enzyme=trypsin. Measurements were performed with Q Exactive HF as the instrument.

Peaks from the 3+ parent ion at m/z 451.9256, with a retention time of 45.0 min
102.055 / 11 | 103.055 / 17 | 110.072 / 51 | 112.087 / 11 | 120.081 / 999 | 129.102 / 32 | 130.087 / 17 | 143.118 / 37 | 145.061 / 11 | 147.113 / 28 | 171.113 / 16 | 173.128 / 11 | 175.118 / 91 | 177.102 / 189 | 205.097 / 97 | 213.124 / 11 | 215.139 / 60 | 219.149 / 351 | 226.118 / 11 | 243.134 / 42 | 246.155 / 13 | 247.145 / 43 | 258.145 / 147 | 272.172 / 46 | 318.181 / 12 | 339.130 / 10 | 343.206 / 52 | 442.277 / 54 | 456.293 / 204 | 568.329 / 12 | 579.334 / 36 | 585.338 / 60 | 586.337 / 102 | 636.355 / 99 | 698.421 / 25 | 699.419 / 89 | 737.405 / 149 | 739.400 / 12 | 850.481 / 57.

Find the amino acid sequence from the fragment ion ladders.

From precursor m/z 451.9256 and charge 3+, the neutral mass comes to 1352.755 Da.

y series, reading in from the C-terminus, initial value water plus a proton (19.018):
y1 175.118: +156.100 = R
y2 272.172: +97.054 = P
y3 343.206: +71.034 = A
y4 442.277: +99.071 = V
y5 579.334: +137.057 = H
y6 636.355: +57.021 = G
y7 737.405: +101.050 = T
y8 850.481: +113.076 = L/I
Last y ion to whole peptide (MH+): 503.28 = unidentified residues

That gives [gap 503.28]LTGHVAPR; these steps do not settle the rest. L is written for L/I.

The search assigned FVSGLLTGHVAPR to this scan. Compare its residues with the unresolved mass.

503.28: FVSGL, 503.274 by calculation
Total: 1352.756 Da calculated, 1352.755 Da from the precursor.

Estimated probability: 0.99
Explained peaks: 175.12 is y1+, 272.17 is y2+, 343.21 is y3+, 442.28 is y4+, 579.33 is y5+, 636.36 is y6+, 737.41 is y7+, 850.48 is y8+, 247.15 is b2+, 219.15 is a2+, 143.12 is internal GL-CO, 145.06 is internal SG, 171.11 is internal GL, 215.14 is internal LT, 258.15 is internal SGL, 110.07 is immonium H, 112.09 is immonium R-NH3, 120.08 is immonium F
Probable second peptide in the scan: GFIEPIAR [z=2] - 205.10 is b2+, 246.16 is y2+, 318.18 is b3+, 456.29 is y4+, 585.34 is y5+, 698.42 is y6+